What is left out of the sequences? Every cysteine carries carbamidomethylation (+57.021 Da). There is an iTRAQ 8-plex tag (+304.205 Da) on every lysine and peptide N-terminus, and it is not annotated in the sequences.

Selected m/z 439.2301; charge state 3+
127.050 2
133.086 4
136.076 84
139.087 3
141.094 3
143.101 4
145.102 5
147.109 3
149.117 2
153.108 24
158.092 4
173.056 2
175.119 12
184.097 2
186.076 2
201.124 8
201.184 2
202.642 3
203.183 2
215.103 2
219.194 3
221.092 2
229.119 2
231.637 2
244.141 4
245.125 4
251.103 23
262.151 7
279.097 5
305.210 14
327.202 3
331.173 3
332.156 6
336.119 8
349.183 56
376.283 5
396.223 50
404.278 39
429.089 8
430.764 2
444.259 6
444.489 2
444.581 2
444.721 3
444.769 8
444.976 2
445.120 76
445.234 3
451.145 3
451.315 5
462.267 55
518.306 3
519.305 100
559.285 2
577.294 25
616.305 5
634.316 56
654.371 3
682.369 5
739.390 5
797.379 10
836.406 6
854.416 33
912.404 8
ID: VDYGDISSR
How sure: 99%
Also possible: nothing close
Modified residues: only the fixed ones
Monoisotopic mass: 1314.6722 Da
Error: -2.9 ppm
Matched intensity: 73%
Protein: Polypeptide N-acetylgalactosaminyltransferase 1 (Galnt1, Q10473)
Residues: 391-399
Precursor neutral mass: 1314.668 Da
Order not shown by the fragments: none
Explained peaks: y1 = 175.119 | y2 = 262.151 | y3 = 349.183 | y4 = 462.267 | y4^2+ = 231.637 | y5 = 577.294 | y6 = 634.316 | y7 = 797.379 | y8 = 912.404 | b1 = 404.278 | b2 = 519.305 | b3 = 682.369 | b4 = 739.390 | b5 = 854.416 | y1-NH3 = 158.092 | y2-H2O = 244.141 | y2-NH3 = 245.125 | y3-H2O = 331.173 | y3-NH3 = 332.156 | y4-H2O = 444.259 | y5-H2O = 559.285 | y6-H2O = 616.305 | b5-H2O = 836.406 | a1 = 376.283 | a3 = 654.371 | GD internal = 173.056 | IS internal = 201.124 | YG internal = 221.092 | DI internal = 229.119 | DY-CO internal = 251.103 | DY internal = 279.097 | DYG internal = 336.119 | DYGD internal = 451.145 | imm Y = 136.076 | cleaved tag = 305.210

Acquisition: Sampled organism(s): Rattus rattus. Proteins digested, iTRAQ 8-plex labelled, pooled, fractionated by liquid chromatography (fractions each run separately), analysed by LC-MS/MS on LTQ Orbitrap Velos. Sample details: material: INS-1E insulinoma cells; strain: INS-1E. Protease for the digest: trypsin. Fragmentation by HCD; spectra measured on LTQ Orbitrap Velos.